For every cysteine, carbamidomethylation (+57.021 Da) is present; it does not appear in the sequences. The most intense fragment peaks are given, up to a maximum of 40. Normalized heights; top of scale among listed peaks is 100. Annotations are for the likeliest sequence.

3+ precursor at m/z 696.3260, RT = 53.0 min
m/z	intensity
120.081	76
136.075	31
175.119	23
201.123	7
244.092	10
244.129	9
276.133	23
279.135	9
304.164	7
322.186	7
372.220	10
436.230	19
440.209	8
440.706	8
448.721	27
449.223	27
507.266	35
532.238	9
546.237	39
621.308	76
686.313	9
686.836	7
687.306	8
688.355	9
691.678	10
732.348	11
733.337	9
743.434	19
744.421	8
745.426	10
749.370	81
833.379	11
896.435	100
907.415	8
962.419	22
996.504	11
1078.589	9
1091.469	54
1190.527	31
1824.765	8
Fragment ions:
175.119: y1 +R
322.186: y2 +F
436.230: y3 +N
507.266: y4 +A
621.308: y5 +N
749.370: y6 +Q
896.435: y7 +F
448.721: y7++
244.129: b2 +DK
686.313: b6
833.379: b7 +F
962.419: b8 +E
1091.469: b9 +E
546.237: b9++
1190.527: b10 +V
733.337: b12++ +FQ
732.348: y6-NH3
440.209: y7-NH3++
244.092: NE internal
276.133: FQ internal
120.081: imm(F)
449.223: y7++ isotope
Proposed sequence: DKNEQAFEEVFQNANFR as its M+1 isotope 90%
Modifications: none
Elemental formula: C91H132N26O31
Source protein: Replication protein A 70 kDa DNA-binding subunit (RPA1, P27694)
Order not fixed by the main ion series: D1-K2, N3-A6

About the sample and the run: The sample under study is from Homo sapiens. Proteolysis was carried out with trypsin. Ion dissociation was performed by HCD.